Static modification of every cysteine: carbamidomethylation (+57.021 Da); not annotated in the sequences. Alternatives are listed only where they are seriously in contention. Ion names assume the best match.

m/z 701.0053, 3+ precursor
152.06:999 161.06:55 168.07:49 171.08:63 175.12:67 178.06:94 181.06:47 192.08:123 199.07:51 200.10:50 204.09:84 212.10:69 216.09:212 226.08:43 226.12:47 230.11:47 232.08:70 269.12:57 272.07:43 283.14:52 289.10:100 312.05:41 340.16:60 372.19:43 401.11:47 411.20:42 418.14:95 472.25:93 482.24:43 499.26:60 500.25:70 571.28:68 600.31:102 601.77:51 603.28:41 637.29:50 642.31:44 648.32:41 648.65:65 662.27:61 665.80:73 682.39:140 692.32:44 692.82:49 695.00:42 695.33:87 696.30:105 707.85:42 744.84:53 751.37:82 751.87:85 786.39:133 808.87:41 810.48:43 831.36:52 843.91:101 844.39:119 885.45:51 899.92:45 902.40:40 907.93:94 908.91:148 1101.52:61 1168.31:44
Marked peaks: 175.12 is y1 +R | 472.25 is y4 +PAE | 682.39 is y6 +PI | 810.48 is y7 +K | 707.85 is y12 2+ | 751.37 is y13 2+ +S | 843.91 is y15 2+ +NA | 907.93 is y16 2+ +Q | 648.32 is y17 3+ +Q | 269.12 is b3-H2O | 695.00 is precursor-H2O 3+ | 695.33 is precursor-NH3 3+ | 648.65 is y17 3+ iso1 | 751.87 is y13 2+ iso1
Peptide candidates:
1) ASQQNASSVCEEKPIPAER - 90%
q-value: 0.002 | Precursor neutral mass: 2099.994 Da

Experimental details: The digesting enzyme was trypsin. Fragmentation = HCD.